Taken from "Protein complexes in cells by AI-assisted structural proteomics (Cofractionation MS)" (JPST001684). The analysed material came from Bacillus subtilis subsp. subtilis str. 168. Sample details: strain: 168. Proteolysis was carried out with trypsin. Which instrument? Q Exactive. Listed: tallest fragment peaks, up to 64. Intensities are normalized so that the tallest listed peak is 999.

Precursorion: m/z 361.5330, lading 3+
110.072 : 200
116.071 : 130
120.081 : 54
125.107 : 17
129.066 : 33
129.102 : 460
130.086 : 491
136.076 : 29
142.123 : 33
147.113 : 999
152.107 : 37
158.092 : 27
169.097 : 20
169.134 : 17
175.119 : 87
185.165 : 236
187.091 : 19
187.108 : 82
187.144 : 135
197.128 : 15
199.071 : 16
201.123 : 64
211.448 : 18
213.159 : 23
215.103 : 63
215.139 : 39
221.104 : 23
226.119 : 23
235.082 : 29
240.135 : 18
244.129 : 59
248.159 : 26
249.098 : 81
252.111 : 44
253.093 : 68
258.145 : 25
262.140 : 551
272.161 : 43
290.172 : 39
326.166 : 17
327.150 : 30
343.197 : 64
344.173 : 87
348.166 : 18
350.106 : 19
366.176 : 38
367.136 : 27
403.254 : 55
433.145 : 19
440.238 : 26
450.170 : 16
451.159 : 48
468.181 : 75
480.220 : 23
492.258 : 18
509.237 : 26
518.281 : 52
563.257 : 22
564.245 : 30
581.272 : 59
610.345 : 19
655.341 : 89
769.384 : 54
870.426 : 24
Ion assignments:
| m/z | ion |
|---|---|
| 147.113 | y1 |
| 290.172 | y2 |
| 403.254 | y3 |
| 518.281 | y4 |
| 655.341 | y5 |
| 769.384 | y6 |
| 870.426 | y7 |
| 492.258 | y8(2+) |
| 213.159 | b2 |
| 129.102 | y1-18 |
| 130.086 | y1-17 |
| 272.161 | y2-18 |
| 185.165 | a2 |
| 187.144 | internal LT-28 |
| 197.128 | internal LT-18 |
| 215.139 | internal LT |
| 252.111 | internal NH |
| 253.093 | internal HD |
| 366.176 | internal HDL |
| 367.136 | internal NHD |
| 468.181 | internal TNHD |
| 480.220 | internal NHDL |
| 509.237 | internal HDLE(me) |
| 110.072 | immonium H |
Top hit: VLTNHDLE(me)K, fairly high, 90%
Modified residues: methylation on E8 | Chemical formula: C47H79N13O16 | Monoisotopic mass: 1081.5768 Da | Precursor mass error: +0.4 ppm | Bonds covered: 8 of 8 | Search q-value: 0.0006 | Species: Bacillus subtilis | Stretches of unproven order: none